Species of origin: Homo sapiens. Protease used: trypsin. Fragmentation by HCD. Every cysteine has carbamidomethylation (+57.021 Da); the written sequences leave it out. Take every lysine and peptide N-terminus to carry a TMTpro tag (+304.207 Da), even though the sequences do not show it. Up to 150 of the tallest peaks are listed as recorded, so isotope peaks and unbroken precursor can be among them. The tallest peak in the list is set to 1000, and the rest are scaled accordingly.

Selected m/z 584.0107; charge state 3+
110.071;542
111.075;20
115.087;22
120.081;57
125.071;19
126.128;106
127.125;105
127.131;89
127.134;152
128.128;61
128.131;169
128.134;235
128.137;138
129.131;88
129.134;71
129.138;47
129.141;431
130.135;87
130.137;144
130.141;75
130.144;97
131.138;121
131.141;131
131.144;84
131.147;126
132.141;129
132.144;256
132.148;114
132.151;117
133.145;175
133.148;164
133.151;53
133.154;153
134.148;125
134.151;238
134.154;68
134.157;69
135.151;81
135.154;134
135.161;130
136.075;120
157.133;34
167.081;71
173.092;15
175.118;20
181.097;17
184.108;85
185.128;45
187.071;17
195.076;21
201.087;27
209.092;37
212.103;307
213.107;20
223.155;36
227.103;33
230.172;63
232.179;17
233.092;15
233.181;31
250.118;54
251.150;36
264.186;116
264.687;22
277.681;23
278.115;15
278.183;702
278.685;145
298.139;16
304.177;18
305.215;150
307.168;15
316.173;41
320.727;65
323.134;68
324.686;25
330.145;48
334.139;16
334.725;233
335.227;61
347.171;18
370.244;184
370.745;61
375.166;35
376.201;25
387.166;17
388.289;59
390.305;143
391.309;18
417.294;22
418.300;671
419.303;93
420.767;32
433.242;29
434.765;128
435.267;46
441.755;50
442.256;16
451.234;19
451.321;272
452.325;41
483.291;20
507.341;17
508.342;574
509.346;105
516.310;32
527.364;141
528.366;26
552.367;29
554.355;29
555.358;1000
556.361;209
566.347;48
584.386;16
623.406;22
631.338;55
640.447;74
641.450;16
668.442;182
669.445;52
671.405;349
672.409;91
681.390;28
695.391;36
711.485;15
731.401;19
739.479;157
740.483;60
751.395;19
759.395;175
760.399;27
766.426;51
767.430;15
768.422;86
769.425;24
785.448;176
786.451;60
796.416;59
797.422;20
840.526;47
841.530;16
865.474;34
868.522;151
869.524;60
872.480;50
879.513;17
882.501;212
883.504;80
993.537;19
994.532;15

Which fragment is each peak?
555.358 → b2
278.183 → b2^2+
418.300 → b1
508.342 → y2
110.071 → imm. H
129.141 → reporter ion
671.405 → y3
212.103 → int PN
451.321 → y1
132.144 → reporter ion
134.151 → reporter ion
128.134 → reporter ion
334.725 → b3^2+
882.501 → y5
556.361 → b2 iso1
370.244 → b4^2+
668.442 → b3
785.448 → y4
133.145 → reporter ion
128.131 → reporter ion
133.148 → reporter ion
739.479 → b4
133.154 → reporter ion
127.134 → reporter ion
868.522 → b5
305.215 → intact tag
278.685 → b2^2+ iso1
130.137 → reporter ion
390.305 → a1
527.364 → a2
128.137 → reporter ion
135.154 → reporter ion
131.141 → reporter ion
135.161 → reporter ion
132.141 → reporter ion
434.765 → b5^2+
131.147 → reporter ion
134.148 → reporter ion
131.138 → reporter ion
136.075 → imm. Y
132.151 → reporter ion
132.148 → reporter ion
126.128 → reporter ion
509.346 → y2 iso1
127.125 → reporter ion
130.144 → reporter ion
419.303 → b1 iso1
672.409 → y3 iso1
127.131 → reporter ion
129.131 → reporter ion
130.135 → reporter ion
768.422 → y4-NH3
184.108 → int PN-CO
131.144 → reporter ion
135.151 → reporter ion
883.504 → y5 iso1
130.141 → reporter ion
640.447 → a3
129.134 → reporter ion
134.157 → reporter ion
134.154 → reporter ion
370.745 → b4^2+ iso1
335.227 → b3^2+ iso1
128.128 → reporter ion
786.451 → y4 iso1
740.483 → b4 iso1
869.524 → b5 iso1
250.118 → int NY-CO
133.151 → reporter ion
669.445 → b3 iso1
441.755 → y5^2+
129.138 → reporter ion
840.526 → a5
435.267 → b5^2+ iso1
185.128 → int IA
452.325 → y1 iso1
209.092 → int EP-H2O
251.150 → int HI
223.155 → int HI-CO
375.166 → int PNY
865.474 → y5-NH3
157.133 → int IA-CO
227.103 → int EP
433.242 → y5-NH3^2+
201.087 → int AE
528.366 → a2 iso1
769.425 → y4-NH3 iso1
483.291 → b6^2+
111.075 → imm. H iso1
213.107 → int PN iso1
451.234 → int HIAE
993.537 → y6-H2O
391.309 → a1 iso1
641.450 → a3 iso1
298.139 → int AEP
841.530 → a5 iso1
442.256 → y5^2+ iso1
173.092 → int AE-CO
278.115 → int NY
711.485 → a4
994.532 → y6-H2O iso1

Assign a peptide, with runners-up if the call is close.
IHIAEPNYGK (prob. 99%)

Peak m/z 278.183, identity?
Identity of m/z 278.183: b2^2+ - the first 2 residues (IH), charge 2+.

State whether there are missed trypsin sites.
None were missed.

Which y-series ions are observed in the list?
y1, y2, y3, y4 and y5.